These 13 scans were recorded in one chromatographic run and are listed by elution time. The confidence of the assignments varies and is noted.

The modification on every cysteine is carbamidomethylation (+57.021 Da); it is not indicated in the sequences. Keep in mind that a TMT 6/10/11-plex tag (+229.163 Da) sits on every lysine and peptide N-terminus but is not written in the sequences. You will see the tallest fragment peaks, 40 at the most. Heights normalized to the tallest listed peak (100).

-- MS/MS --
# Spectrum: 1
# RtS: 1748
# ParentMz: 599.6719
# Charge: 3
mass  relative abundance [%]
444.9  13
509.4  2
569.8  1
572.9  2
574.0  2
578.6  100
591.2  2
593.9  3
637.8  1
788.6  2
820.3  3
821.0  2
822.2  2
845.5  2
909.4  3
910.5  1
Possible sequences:
1. SKVDEEQM[+15.9949]K [favoured]
Marked peaks: 444.9 [b(4) 2+], 593.9 [precursor-H2O 3+], 909.4 [y(5)], 910.5 [y(5) isotope]

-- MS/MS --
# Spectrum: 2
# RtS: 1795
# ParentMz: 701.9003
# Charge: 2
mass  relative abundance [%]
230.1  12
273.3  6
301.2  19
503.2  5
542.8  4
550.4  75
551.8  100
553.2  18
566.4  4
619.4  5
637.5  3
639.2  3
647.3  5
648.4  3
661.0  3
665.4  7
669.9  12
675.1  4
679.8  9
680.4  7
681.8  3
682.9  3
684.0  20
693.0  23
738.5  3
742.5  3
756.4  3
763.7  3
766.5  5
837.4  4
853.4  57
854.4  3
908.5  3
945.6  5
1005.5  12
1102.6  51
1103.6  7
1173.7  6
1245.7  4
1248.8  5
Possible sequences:
1. APPAATN[+0.9840]SSK [secure]
Elemental formula: C55[13C]8H105N13[15N]2O20; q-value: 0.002
Marked peaks: 273.3 [a(1)], 301.2 [b(1)], 503.2 [y(8) 2+], 542.8 [y(9)-H2O 2+], 550.4 [y(3)], 551.8 [y(9) 2+], 566.4 [b(4)], 619.4 [b(5)-H2O], 637.5 [b(5)], 647.3 [y(4)-H2O], 665.4 [y(4)], 693.0 [precursor-H2O 2+], 738.5 [b(6)], 766.5 [y(5)], 837.4 [y(6)], 853.4 [b(7)], 854.4 [b(7) isotope], 908.5 [y(7)], 1005.5 [y(8)], 1102.6 [y(9)], 1103.6 [y(9) isotope]

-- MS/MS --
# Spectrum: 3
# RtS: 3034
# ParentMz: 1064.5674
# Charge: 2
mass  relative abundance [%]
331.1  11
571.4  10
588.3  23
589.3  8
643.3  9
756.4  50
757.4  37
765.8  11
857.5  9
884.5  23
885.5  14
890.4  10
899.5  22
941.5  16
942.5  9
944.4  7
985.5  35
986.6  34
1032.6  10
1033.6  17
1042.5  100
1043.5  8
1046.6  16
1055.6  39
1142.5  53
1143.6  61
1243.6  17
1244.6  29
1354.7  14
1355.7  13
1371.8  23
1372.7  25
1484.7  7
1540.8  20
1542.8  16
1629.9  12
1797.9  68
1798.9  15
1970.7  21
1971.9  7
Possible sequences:
1. TPASGLQ[+0.9840]TPTSTPAPGSATR [favoured]
2. TPASGLQTPTSTPAPGSATR with an M+1 precursor [outside chance]
Marked peaks for the leading candidate: 331.1 [b(1)], 588.3 [y(6)], 589.3 [y(6) isotope], 643.3 [b(5)], 756.4 [y(8) or b(6)], 857.5 [y(9)], 885.5 [b(7)], 890.4 [y(19)-H2O 2+], 899.5 [y(19) 2+], 944.4 [y(10)], 1055.6 [precursor-H2O 2+], 1142.5 [y(12)], 1243.6 [y(13)], 1354.7 [b(12)-H2O or y(14)-H2O], 1372.7 [y(14) or b(12)], 1540.8 [b(14)], 1542.8 [y(16)], 1629.9 [y(17)], 1797.9 [y(19)], 1798.9 [y(19) isotope]

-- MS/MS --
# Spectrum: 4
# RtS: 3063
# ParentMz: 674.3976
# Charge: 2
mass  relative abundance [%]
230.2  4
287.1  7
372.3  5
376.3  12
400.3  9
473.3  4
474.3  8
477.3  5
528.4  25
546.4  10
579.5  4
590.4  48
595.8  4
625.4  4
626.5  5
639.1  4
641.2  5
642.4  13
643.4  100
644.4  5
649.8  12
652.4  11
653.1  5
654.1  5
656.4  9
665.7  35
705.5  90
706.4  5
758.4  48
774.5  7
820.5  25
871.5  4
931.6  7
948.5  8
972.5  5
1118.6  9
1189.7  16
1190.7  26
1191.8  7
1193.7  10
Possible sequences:
1. GIQN[+0.9840]DLTK [secure]
Elemental formula: C53[13C]8H104N12[15N]2O19; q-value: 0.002
Marked peaks: 287.1 [b(1)], 372.3 [a(2)], 376.3 [y(1)], 400.3 [b(2)], 477.3 [y(2)], 528.4 [b(3)], 590.4 [y(3)], 625.4 [b(4)-H2O], 643.4 [b(4)], 644.4 [b(4) isotope], 665.7 [precursor-H2O 2+], 705.5 [y(4)], 706.4 [y(4) isotope], 758.4 [b(5)], 820.5 [y(5)], 871.5 [b(6)], 931.6 [y(6)-NH3], 948.5 [y(6)], 972.5 [b(7)]

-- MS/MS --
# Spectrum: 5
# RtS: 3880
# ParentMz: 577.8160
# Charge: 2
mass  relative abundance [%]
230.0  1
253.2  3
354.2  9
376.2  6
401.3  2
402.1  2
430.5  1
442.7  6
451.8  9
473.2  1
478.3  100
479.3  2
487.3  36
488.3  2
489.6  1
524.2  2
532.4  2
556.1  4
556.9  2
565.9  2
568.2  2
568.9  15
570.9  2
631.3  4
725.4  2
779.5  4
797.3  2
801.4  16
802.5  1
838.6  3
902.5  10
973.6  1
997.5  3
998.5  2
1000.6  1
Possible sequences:
1. GSSAVGLTAY [secure]
Elemental formula: C48[13C]4H84N11[15N]O17; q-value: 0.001
Marked peaks: 253.2 [y(2)], 354.2 [y(3)], 532.4 [b(4)], 568.9 [precursor-H2O 2+], 631.3 [b(5)], 801.4 [b(7)], 802.5 [b(7) isotope], 902.5 [b(8)]

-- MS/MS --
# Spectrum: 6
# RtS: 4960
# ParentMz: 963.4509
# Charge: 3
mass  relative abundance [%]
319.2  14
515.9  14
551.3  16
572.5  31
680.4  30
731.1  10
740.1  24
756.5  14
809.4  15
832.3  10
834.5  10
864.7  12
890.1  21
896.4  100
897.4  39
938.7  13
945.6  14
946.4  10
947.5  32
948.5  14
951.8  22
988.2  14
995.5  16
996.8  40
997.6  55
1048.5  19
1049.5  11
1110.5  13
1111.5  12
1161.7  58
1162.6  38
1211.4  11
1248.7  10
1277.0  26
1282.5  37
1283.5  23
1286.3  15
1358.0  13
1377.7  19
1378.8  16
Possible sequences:
1. FQGASNLTLSETQN[+0.9840]GDVSEETMGSR [probable]
Elemental formula: C115[13C]4H191N32[15N]O48S
Marked peaks: 319.2 [y(3)], 551.3 [y(5)], 680.4 [y(6)], 731.1 [b(12)-H2O 2+], 740.1 [b(12) 2+], 756.5 [y(14) 2+], 809.4 [y(7)], 834.5 [b(6)], 864.7 [y(16) 2+], 890.1 [b(15) 2+], 896.4 [y(8)], 897.4 [y(8) isotope], 938.7 [b(16)-H2O 2+], 947.5 [b(7) or b(16) 2+], 988.2 [b(17)-H2O 2+], 995.5 [y(9)], 996.8 [b(17) 2+], 1048.5 [b(8)], 1049.5 [b(8) isotope], 1110.5 [y(10)], 1161.7 [b(9)], 1162.6 [b(9) isotope], 1248.7 [b(10)], 1282.5 [y(12)], 1283.5 [y(12) isotope], 1358.0 [b(24) 2+], 1377.7 [b(11)], 1378.8 [b(11) isotope]

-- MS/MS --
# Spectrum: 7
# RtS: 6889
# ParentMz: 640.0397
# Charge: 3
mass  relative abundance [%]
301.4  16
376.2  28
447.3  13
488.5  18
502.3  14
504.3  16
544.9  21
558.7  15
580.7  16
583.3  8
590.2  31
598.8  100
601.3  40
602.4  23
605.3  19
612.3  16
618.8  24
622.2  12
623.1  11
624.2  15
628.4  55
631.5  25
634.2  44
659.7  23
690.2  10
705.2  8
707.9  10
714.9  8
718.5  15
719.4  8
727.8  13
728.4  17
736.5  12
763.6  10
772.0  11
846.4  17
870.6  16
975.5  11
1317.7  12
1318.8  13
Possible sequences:
1. IYVLQELDNPGAK [secure]
Elemental formula: C82[13C]8H146N18[15N]2O25; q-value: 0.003
Marked peaks: 301.4 [y(4) 2+], 376.2 [y(1)], 447.3 [y(2)], 488.5 [b(6) 2+], 504.3 [y(3)], 544.9 [b(7) 2+], 583.3 [y(4)-H2O], 601.3 [y(4)], 605.3 [b(3)], 634.2 [precursor-H2O 3+], 659.7 [b(9) 2+], 707.9 [b(10) 2+], 718.5 [b(4)], 719.4 [b(4) isotope], 736.5 [b(11) 2+], 772.0 [b(12) 2+], 846.4 [b(5)], 975.5 [b(6)], 1317.7 [b(9)]

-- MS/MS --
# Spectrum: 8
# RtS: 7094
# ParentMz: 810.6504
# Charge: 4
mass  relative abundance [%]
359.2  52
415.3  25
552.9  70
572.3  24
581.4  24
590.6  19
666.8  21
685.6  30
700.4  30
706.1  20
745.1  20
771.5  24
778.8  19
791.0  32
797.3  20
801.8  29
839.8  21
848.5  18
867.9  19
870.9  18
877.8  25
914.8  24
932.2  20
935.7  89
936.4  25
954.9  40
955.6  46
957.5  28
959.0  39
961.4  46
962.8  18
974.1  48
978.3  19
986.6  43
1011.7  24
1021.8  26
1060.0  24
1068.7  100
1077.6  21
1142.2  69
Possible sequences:
1. LSAAQEQFGGNPFASLVSNTSSGEGSQPSR [probable]
Elemental formula: C134[13C]4H216N39[15N]O50; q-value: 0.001
Marked peaks: 359.2 [y(3)], 415.3 [b(6) 2+], 572.3 [b(4)], 581.4 [b(9) 2+], 700.4 [b(5)], 797.3 [y(16) 2+], 867.9 [b(15) 2+], 954.9 [y(19) 2+], 957.5 [b(7)], 974.1 [b(17) 2+], 1011.7 [y(20) 2+], 1068.7 [y(22) 2+], 1142.2 [y(23) 2+]

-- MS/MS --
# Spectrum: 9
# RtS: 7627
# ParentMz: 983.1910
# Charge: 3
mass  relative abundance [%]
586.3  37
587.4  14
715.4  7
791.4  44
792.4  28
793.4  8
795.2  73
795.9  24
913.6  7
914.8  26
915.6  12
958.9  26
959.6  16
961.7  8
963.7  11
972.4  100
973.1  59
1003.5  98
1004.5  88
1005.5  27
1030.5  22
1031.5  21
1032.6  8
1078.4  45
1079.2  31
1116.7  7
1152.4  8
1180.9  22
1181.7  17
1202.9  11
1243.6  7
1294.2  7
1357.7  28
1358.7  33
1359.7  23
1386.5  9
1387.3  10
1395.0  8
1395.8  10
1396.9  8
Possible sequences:
1. LQDELSDVIDIKDPDFTPAAER with an M+2 precursor [probable]
Elemental formula: C124[13C]8H211N29[15N]2O44
Marked peaks: 586.3 [b(3)], 587.4 [b(3) isotope], 715.4 [b(4)], 791.4 [y(7)], 792.4 [y(7) isotope], 795.2 [y(12) 2+], 914.8 [b(12) 2+], 958.9 [y(15) 2+], 972.4 [b(13) 2+], 1003.5 [y(9)], 1030.5 [b(7)], 1078.4 [b(15) 2+], 1180.9 [y(19) 2+], 1357.7 [b(10)], 1386.5 [b(21) 2+]

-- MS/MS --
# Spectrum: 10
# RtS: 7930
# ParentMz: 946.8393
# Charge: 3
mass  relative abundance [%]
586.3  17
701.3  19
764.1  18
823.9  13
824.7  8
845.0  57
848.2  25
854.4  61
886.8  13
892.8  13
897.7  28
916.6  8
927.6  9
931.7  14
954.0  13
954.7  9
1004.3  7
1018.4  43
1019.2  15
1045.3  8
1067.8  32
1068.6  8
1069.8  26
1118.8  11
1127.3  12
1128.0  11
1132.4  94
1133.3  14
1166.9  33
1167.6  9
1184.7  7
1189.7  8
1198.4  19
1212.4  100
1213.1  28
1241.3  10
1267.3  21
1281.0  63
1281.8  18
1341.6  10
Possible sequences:
1. QIDDILSVASVRPAVLQVECHPY [secure]
Elemental formula: C123[13C]4H205N32[15N]O38S; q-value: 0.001
Marked peaks: 586.3 [b(3)], 701.3 [b(4)], 764.1 [b(12) 2+], 848.2 [b(14) 2+], 854.4 [b(21) 3+], 886.8 [b(22) 3+], 897.7 [b(15) 2+], 927.6 [b(6)], 954.0 [b(16) 2+], 1004.3 [y(18)-H2O 2+], 1018.4 [b(17) 2+], 1045.3 [y(8)], 1067.8 [b(18) 2+], 1069.8 [y(19) 2+], 1127.3 [y(20) 2+], 1132.4 [b(19) 2+], 1167.6 [b(9)-NH3], 1212.4 [b(20) 2+], 1241.3 [y(22) 2+], 1281.0 [b(21) 2+]

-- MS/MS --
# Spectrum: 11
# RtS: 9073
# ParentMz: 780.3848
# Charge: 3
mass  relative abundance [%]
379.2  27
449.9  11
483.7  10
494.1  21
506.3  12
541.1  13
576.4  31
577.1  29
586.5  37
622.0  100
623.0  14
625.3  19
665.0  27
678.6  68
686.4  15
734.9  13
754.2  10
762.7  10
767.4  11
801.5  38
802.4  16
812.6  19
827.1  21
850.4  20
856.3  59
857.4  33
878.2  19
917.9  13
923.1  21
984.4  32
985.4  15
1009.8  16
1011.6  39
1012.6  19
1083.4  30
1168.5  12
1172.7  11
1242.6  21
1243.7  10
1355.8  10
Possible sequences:
1. ITEIDPICALQACMDGFR [secure]
Elemental formula: C97[13C]4H164N25[15N]O31S3; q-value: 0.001
Marked peaks: 379.2 [y(3)], 449.9 [b(6) 2+], 494.1 [y(4)], 506.3 [b(7) 2+], 586.5 [b(8) 2+], 622.0 [b(9) 2+], 625.3 [y(5)], 665.0 [y(11) 2+], 678.6 [b(10) 2+], 686.4 [b(4)], 801.5 [b(5)], 802.4 [b(5) isotope], 856.3 [y(7)], 857.4 [y(7) isotope], 984.4 [y(8)], 985.4 [y(8) isotope], 1009.8 [b(16) 2+], 1011.6 [b(7)], 1012.6 [b(7) isotope], 1083.4 [b(17) 2+], 1168.5 [y(10)], 1242.6 [b(9)], 1243.7 [b(9) isotope], 1355.8 [b(10)]

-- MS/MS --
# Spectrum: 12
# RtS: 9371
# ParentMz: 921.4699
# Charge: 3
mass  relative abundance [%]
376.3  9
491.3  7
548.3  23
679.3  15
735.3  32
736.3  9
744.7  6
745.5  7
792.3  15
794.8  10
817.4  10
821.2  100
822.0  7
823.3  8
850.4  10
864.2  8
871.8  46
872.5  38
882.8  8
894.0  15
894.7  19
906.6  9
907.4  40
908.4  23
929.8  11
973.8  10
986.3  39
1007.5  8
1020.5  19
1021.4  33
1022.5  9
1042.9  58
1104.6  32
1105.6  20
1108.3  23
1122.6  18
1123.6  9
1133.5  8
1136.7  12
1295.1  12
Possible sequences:
1. IPS[+79.9663]PIGFTPGPQQLLGDPFQGMR [probable]
Elemental formula: C120[13C]4H194N30[15N]O36PS
Marked peaks: 491.3 [y(4)], 735.3 [y(6)], 736.3 [y(6) isotope], 817.4 [b(5)], 821.2 [y(15) 2+], 823.3 [b(14)-H3PO4 2+], 850.4 [y(7)], 871.8 [b(14) 2+ or y(16) 2+], 907.4 [y(8)], 908.4 [y(8) isotope], 973.8 [y(18) 2+], 1020.5 [y(9)], 1021.4 [b(7)], 1022.5 [b(7) isotope], 1104.6 [b(8)-H2O], 1105.6 [b(8)-H2O isotope], 1122.6 [b(8)], 1123.6 [b(8) isotope], 1133.5 [y(10)], 1136.7 [b(19) 2+], 1295.1 [b(22) 2+]

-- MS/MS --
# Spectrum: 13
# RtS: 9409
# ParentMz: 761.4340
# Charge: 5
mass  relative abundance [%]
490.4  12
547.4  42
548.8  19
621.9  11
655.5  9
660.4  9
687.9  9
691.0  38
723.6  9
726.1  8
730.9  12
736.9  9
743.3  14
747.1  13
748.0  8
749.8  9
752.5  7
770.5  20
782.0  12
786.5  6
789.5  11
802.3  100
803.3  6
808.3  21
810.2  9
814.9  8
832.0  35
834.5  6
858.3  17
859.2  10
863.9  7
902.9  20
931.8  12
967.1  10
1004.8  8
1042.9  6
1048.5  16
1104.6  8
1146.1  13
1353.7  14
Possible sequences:
1. LLESKEELDSLM[+15.9949]TDETIANVPILILGNK with an M+1 precursor [probable]
Elemental formula: C160[13C]12H292N35[15N]3O54S; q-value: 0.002
Marked peaks: 490.4 [y(2)], 547.4 [y(3)], 660.4 [y(4)], 691.0 [y(11) 2+], 802.3 [b(10) 2+], 1104.6 [b(15) 2+], 1146.1 [b(16)-H2O 2+], 1353.7 [b(20) 2+]

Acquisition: Species: Homo sapiens. Sample details: fraction: 18. The digestion used trypsin. Run on Orbitrap Fusion Lumos, fragmented with CID. MS2 resolution: low (0.5 m/z tolerance).